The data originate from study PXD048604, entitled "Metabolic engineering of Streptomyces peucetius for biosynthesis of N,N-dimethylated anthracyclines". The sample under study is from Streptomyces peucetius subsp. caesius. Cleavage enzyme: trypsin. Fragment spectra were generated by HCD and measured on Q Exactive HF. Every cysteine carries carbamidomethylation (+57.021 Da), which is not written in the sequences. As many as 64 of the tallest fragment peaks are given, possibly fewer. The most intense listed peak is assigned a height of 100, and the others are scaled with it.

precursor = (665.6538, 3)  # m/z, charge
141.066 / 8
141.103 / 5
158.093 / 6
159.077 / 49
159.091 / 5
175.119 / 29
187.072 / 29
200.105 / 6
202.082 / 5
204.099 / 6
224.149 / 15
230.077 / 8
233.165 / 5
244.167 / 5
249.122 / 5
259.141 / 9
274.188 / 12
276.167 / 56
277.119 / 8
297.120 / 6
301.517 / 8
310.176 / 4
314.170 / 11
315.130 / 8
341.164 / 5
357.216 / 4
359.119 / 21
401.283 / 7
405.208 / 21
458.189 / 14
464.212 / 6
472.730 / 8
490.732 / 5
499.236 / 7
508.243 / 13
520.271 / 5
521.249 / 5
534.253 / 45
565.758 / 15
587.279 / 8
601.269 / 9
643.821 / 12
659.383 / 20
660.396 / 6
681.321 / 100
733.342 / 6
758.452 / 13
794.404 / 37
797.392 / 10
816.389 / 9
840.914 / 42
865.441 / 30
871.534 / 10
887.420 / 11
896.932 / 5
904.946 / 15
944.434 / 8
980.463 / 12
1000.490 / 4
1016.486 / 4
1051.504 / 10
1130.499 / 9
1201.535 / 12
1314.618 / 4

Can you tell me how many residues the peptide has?
The peptide is 17 residues long.

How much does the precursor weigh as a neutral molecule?
1993.940 Da, where the mass equals 3 times (m/z − 1.00728).

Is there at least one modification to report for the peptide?
No, nothing to report.

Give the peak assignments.
| m/z | ion |
|---|---|
| 175.119 | y1 +R |
| 276.167 | y2 +T |
| 405.208 | y3 +E |
| 534.253 | y4 +E |
| 681.321 | y5 +F |
| 341.164 | y5^2+ |
| 794.404 | y6 +L |
| 865.441 | y7 +A |
| 980.463 | y8 +D |
| 490.732 | y8^2+ |
| 1051.504 | y9 +A |
| 733.342 | y12^2+ +REE |
| 797.392 | y13^2+ +K |
| 840.914 | y14^2+ +S |
| 904.946 | y15^2+ +Q |
| 187.072 | b2 +DA |
| 315.130 | b3 +Q |
| 944.434 | b8 |
| 472.730 | b8^2+ |
| 508.243 | b9^2+ +A |
| 1130.499 | b10 +D |
| 565.758 | b10^2+ |
| 1201.535 | b11 +A |
| 601.269 | b11^2+ |
| 1314.618 | b12 +L |
| 158.093 | y1-NH3 |
| 259.141 | y2-NH3 |
| 297.120 | b3-H2O |
| 464.212 | b8-NH3^2+ |
| 499.236 | b9-H2O^2+ |
| 159.077 | a2 |
| 200.105 | AQ internal |
| 249.122 | FE-CO internal |
| 277.119 | FE internal |

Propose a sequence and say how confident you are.
DAQSKREEADALFEETR
Match probability: 99%

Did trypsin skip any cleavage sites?
Total missed: 2 (after K5 and R6).

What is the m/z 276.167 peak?
At m/z 276.167: y2, corresponding to the last 2 residues (TR), charge 1+.

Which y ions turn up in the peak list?
y1, y2, y3, y4, y5, y6, y7, y8, y9, y12, y13, y14 and y15.